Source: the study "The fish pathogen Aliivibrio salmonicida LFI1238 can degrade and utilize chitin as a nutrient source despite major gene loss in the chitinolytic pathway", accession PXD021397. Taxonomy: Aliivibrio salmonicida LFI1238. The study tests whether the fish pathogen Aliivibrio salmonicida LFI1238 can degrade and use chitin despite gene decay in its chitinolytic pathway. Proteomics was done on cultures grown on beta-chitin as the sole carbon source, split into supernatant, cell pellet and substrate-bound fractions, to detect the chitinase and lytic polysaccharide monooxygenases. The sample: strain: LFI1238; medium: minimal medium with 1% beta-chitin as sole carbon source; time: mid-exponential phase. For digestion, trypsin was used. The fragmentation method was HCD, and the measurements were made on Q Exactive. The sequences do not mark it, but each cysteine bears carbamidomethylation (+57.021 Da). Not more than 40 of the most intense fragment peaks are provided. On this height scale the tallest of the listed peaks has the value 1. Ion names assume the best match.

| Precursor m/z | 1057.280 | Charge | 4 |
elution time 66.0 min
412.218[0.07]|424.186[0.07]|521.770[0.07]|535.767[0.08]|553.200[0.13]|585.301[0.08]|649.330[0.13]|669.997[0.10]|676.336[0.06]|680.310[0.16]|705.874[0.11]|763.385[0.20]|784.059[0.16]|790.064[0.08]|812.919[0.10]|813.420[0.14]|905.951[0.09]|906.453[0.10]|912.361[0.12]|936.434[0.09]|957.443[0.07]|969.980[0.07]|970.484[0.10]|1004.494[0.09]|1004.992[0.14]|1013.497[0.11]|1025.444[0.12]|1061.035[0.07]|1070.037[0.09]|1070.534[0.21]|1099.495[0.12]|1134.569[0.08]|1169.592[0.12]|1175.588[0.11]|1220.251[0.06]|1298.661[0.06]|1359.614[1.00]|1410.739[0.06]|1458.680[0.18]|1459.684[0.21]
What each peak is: 424.186 (PYY internal); 535.767 (b9 2+); 553.200 (b5); 585.301 (b10 2+); 649.330 (b11 2+); 680.310 (y11 2+); 705.874 (b12 2+); 763.385 (b13 2+); 790.064 (b21 3+); 812.919 (b14 2+); 813.420 (b14 2+ iso1); 905.951 (b16 2+); 906.453 (b16 2+ iso1); 936.434 (y8); 957.443 (b8); 969.980 (b17 2+); 970.484 (b17 2+ iso1); 1004.494 (b18-H2O 2+); 1004.992 (b18-NH3 2+); 1013.497 (b18 2+); 1061.035 (b19-H2O 2+); 1070.037 (b19 2+); 1070.534 (b9); 1099.495 (y9); 1169.592 (b10); 1175.588 (b21-H2O 2+); 1359.614 (y11); 1410.739 (b12); 1458.680 (y12); 1459.684 (y12 iso1)
Candidate: HDNADKLYIVQIDVGEQSLQTVTSLVPYYTEEELMGK (confidence 90%)
Mods: none
Molecular formula: C187H293N45O64S
Monoisotopic mass: 4225.0777 Da
Matched intensity: 83%
Observed mass: 4225.091 Da